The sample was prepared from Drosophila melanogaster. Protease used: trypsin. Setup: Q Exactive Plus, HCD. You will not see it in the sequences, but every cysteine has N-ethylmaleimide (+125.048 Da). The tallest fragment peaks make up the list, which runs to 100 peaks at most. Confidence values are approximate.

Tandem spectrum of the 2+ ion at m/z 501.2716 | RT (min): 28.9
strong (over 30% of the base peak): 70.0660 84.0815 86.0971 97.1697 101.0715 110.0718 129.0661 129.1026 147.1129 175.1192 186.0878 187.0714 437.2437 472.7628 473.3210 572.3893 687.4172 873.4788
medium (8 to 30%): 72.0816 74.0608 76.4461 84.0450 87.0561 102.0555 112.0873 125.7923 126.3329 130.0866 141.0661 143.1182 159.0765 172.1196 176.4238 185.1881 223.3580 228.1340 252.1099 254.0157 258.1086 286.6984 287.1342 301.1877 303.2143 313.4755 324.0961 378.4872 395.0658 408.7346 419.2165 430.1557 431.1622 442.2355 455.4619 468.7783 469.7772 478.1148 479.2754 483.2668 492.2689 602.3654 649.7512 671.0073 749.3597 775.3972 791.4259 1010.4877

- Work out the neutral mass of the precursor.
  1000.529 Da, from (m/z − 1.00728) × 2.

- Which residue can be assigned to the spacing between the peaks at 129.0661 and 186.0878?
  The match is glycine (G): gap 57.0217, residue mass 57.0215.

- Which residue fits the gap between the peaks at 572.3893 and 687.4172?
  gap=115.0279; residue=aspartate (D); residue mass=115.0269

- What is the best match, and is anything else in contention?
  GAGEDVGIRK (prob. 0.99)

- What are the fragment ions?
  V immonium (72.0816), E-18 immonium (84.0450), K-17 immonium (84.0815), L/I immonium (86.0971), a_2 (101.0715), E immonium (102.0555), R-17 immonium (112.0873), b_2 (129.0661), y_1-18 (129.1026), y_1-17 (130.0866), y_1 (147.1129), int. GE-28 (159.0765), b_3 (186.0878), int. GE (187.0714), int. AGE (258.1086), y_5^2 (286.6984), y_2 (303.2143), y_7^2 (408.7346), b_9-18^2 (419.2165), b_5 (430.1557), y_8^2 (437.2437), y_9^2 (472.7628), y_4 (473.3210), parent-18^2 (492.2689), y_5 (572.3893), y_6 (687.4172), y_8 (873.4788)

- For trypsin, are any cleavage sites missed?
  Uncut after R9; total 1.

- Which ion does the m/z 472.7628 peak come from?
  That's y_9^2 at m/z 472.7628, in other words the last 9 residues (AGEDVGIRK), charge 2+.